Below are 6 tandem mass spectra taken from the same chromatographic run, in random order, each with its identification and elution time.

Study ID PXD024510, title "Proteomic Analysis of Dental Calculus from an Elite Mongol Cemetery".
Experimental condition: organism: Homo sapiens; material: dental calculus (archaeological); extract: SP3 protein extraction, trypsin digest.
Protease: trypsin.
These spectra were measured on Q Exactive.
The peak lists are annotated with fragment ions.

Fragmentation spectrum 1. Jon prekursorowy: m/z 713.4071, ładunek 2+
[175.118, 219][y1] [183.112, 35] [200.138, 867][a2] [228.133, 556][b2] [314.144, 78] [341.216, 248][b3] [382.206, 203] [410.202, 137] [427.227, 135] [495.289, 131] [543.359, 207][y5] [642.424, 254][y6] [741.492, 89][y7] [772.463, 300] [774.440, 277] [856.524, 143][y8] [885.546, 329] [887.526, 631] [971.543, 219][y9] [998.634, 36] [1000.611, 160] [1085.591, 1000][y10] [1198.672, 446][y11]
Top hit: NLINDDVVAALLR
Confidence: 99%
Close rivals: none
RT (min): 69.0

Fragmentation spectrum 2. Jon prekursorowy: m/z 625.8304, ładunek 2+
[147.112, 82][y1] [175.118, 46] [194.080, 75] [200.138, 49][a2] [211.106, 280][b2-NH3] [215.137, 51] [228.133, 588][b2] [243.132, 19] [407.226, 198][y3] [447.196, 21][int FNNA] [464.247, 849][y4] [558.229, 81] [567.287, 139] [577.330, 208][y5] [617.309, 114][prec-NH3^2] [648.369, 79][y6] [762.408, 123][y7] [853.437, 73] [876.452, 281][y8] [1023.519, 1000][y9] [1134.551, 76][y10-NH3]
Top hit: VQFNNAIGPYK
Confidence: 99%
Close rivals: none
RT (min): 36.5

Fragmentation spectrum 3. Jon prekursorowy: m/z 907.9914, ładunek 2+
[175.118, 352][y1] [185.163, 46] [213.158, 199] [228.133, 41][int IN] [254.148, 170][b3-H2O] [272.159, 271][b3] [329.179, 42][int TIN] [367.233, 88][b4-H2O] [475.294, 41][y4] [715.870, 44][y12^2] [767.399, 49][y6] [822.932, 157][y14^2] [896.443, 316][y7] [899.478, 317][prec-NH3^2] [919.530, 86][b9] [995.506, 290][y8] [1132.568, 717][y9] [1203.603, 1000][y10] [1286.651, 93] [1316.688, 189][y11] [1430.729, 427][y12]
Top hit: GITINIAHVEYETAKR
Confidence: 99%
Close rivals: none
RT (min): 41.3

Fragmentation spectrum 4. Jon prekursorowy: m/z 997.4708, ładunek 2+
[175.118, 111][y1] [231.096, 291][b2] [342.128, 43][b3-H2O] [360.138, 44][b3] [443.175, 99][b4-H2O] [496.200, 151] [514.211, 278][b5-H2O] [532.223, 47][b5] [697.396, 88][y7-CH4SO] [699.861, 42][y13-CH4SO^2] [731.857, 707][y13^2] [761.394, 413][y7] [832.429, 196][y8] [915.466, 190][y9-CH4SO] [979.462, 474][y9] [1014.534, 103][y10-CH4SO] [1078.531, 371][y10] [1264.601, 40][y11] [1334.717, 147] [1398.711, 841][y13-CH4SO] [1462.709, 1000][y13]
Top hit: TEETAPTWVM(ox)APM(ox)VATAR
Confidence: 99%
Close rivals: none
RT (min): 46.5

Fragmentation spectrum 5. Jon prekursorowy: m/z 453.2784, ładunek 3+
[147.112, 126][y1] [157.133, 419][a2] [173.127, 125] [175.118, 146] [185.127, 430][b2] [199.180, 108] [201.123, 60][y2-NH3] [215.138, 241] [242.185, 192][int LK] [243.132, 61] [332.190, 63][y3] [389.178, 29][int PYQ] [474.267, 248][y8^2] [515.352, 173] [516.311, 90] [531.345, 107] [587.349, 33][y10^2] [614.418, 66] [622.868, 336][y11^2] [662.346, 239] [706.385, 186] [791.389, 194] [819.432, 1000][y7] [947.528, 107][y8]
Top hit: IALLKPYQVNAK
Confidence: 99%
Close rivals: none
RT (min): 38.2

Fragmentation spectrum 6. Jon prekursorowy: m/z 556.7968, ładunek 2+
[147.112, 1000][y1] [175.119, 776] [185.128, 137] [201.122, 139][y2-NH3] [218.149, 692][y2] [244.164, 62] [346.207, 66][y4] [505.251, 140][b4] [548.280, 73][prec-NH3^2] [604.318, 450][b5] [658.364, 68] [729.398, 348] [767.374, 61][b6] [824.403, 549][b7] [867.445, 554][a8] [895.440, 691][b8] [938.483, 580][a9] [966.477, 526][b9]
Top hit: RSNFVYGAAK
Confidence: 99%
Close rivals: none
RT (min): 18.2